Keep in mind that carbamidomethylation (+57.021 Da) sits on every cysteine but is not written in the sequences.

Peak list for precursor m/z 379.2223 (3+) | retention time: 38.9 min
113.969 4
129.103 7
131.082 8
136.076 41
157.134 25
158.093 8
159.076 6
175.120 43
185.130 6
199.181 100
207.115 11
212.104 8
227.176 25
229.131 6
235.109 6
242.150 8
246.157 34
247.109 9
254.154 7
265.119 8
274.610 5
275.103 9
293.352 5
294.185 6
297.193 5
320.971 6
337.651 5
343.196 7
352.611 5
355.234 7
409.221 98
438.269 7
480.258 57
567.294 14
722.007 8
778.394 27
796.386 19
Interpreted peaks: 131.082: int. GT-CO, 136.076: Y immonium, 157.134: int. IA-CO, 158.093: y1-NH3, 159.076: int. GT, 175.120: y1, 185.130: int. IA, 199.181: a2, 207.115: int. AY-CO, 227.176: b2, 229.131: y2-NH3, 235.109: int. AY, 242.150: int. IAG, 246.157: y2, 355.234: int. IIAG, 409.221: y3, 480.258: y4, 567.294: y5, 778.394: y8-H2O
Interpretation: LIIAGTSAYAR, 99%
Calculated monoisotopic mass: 1134.6397 Da | Mass error: +4.7 ppm | Explained intensity: 80% | Bond coverage: 6 of 10 | Source protein: Serine hydroxymethyltransferase, mitochondrial (SHMT2, P34897) | Residues: 220-230 | Species: Homo sapiens | Order taken from the database: I3-T6

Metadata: Material from Homo sapiens was analysed. The digest was prepared with trypsin. Frag. method: HCD.